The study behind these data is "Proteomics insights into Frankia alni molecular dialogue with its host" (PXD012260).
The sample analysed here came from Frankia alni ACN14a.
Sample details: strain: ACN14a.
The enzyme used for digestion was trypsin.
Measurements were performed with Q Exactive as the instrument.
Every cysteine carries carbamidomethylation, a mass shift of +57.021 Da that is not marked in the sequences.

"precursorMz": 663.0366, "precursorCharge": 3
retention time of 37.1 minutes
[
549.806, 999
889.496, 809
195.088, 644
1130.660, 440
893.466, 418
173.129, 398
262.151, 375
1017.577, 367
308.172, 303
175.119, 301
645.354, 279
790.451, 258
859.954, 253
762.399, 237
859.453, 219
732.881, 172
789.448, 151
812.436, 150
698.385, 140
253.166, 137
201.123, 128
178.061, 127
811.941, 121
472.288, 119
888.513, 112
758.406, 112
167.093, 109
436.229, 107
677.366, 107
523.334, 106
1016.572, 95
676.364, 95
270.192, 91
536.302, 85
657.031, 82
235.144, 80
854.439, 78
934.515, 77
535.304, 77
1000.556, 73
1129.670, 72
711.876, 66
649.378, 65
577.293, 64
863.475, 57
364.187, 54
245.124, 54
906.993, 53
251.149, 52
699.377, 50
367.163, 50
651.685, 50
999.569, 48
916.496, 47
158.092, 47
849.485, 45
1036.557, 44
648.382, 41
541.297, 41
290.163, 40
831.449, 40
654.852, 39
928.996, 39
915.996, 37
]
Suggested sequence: IRGPVPGPDFPRPEPISR (90%)
Precursor mass error: +4.0 ppm
Matched intensity: 51%
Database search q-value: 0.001
Protein match: Transketolase (TK) (tktB, Q0RP63)
Neutral mass: 1986.088 Da
Peak identities:
y_1-NH3 158.092
int. IS-CO 173.129
y_1 175.119
int. IS 201.123
y_2-NH3 245.124
b_2-NH3 253.166
y_2 262.151
b_2 270.192
int. PGPD 367.163
y_4 472.288
b_5 523.334
y_9-NH3++ 541.297
y_9++ 549.806
b_12++ 645.354
precursor-H2O+++ 657.031
y_6 698.385
y_13++ 732.881
b_14++ 758.406
y_16++ 859.453
y_16++ 13C 859.954
b_16++ 863.475
b_9 889.496
b_17++ 906.993
y_17-NH3++ 928.996
y_8-NH3 934.515
b_10 1036.557